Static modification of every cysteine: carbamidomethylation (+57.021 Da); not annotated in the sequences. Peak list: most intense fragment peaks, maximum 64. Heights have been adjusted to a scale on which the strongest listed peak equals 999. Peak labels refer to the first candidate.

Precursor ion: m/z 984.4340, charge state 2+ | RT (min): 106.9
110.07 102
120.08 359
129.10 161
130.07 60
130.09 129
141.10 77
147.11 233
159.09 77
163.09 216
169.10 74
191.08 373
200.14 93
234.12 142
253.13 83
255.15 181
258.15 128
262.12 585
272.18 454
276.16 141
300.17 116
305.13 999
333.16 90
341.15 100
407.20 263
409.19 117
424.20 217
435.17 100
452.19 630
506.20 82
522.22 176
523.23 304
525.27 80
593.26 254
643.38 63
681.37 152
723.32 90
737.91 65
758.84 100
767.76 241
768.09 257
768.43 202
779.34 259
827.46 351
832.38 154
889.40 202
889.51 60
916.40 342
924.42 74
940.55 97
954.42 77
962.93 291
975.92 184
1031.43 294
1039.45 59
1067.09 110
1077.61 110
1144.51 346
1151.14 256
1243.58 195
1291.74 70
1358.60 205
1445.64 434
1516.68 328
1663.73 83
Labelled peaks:
147.11	y1
276.16	y2
407.20	y3
522.22	y4
593.26	y5
779.34	y6
916.40	y7
1031.43	y8
1144.51	y9
1243.58	y10
1358.60	y11
1445.64	y12
723.32	y12++
1516.68	y13
758.84	y13++
1663.73	y14
832.38	y14++
889.40	y15++
191.08	b1
305.13	b2
452.19	b3
523.23	b4
129.10	y1-H2O
130.09	y1-NH3
258.15	y2-H2O
435.17	b3-NH3
506.20	b4-NH3
163.09	a1
424.20	a3
975.92	p-NH3++
234.12	int NF-CO
262.12	int NF
333.16	int NFA
110.07	imm(H)
120.08	imm(F)
159.09	imm(W)
Putative peptide: [+43.0058]-FNFASDVLDHWADMEK
Conf.: confident
Share of listed intensity explained: 69%
Neutral mass: 1966.853 Da
Stretches of unproven order: none

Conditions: Organism(s): Homo sapiens. Conditions of this sample: material: kidney tissue; method: LC-MS/MS, Q Exactive HF. Enzymatic digestion was performed using trypsin. MS/MS fragmentation: HCD.